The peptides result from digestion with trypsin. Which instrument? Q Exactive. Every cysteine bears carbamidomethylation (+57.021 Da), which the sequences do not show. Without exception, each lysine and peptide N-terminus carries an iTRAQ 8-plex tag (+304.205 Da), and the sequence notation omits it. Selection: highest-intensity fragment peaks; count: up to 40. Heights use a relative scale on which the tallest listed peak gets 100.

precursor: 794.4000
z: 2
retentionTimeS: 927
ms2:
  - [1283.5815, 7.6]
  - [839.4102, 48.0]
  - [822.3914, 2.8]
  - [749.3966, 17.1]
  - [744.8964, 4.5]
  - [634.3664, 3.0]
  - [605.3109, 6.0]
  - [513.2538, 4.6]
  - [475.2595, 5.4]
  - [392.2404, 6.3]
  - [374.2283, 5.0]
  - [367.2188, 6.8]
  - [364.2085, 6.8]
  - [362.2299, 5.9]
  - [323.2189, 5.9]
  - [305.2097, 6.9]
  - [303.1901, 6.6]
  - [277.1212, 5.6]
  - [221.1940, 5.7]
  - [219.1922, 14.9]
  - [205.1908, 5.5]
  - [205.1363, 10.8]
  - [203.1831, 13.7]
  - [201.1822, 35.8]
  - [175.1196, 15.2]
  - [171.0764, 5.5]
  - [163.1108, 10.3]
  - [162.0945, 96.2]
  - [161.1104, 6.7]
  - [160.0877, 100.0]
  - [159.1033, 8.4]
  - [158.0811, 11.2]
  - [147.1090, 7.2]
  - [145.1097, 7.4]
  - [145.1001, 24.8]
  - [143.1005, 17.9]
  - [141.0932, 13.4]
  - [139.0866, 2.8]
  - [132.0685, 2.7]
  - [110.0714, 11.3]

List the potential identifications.
SLEDPQTHSNR (0.99)

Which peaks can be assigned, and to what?
839.4102 → y7
749.3966 → b4
175.1196 → y1
110.0714 → immonium H
305.2097 → intact tag
392.2404 → b1
513.2538 → y4
634.3664 → b3
822.3914 → y7-NH3

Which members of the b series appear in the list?
b1, b3 and b4.

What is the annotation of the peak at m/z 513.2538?
Assignment for m/z 513.2538: y4, i.e. the last 4 residues (HSNR), charge 1+.